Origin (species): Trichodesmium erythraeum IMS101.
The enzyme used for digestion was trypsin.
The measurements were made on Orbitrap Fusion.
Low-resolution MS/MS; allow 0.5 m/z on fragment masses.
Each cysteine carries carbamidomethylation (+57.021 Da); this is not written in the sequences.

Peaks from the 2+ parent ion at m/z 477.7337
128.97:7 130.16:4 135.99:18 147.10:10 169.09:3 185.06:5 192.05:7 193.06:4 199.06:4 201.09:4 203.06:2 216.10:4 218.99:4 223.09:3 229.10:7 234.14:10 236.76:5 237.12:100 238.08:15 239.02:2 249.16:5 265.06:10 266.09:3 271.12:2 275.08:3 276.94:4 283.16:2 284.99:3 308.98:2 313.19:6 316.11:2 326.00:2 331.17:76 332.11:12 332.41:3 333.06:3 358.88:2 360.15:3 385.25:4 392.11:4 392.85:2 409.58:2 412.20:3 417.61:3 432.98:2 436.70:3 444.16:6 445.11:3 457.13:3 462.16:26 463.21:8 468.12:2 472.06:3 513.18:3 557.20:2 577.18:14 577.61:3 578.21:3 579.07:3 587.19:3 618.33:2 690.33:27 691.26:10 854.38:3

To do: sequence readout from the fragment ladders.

For precursor m/z 477.7337 and charge 2+: neutral mass 953.453 Da.

The y-ion series, read from the C-terminus, with a start of 19.018 (water plus a proton):
y1 147.10: +128.08 = K/Q
y2 234.14: +87.04 = S
y3 331.17: +97.03 = P
y4 462.16: +130.99 = M
y5 577.18: +115.02 = D
y6 690.33: +113.15 = L/I
Last y -> MH+ (whole peptide): 264.13 = a gap, perhaps T + Y

Combined: [264.13 Da]LDMPS(K/Q). These steps give only the mass of each gap. L = Leu or Ile.

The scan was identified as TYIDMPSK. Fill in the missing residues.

264.13 Da is TY, whose residues add up to 264.111.
The peptide's calculated mass is 953.453 Da.

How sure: 99%
Assignments: y1 147.10, y2 234.14, y3 331.17, y4 462.16, y5 577.18, y6 690.33, b2 265.06, y2-18 216.10, y3-18 313.19, y4-18 444.16, b3-18 360.15, a2 237.12, imm. Y 135.99, y4 isotope 463.21, y6 isotope 691.26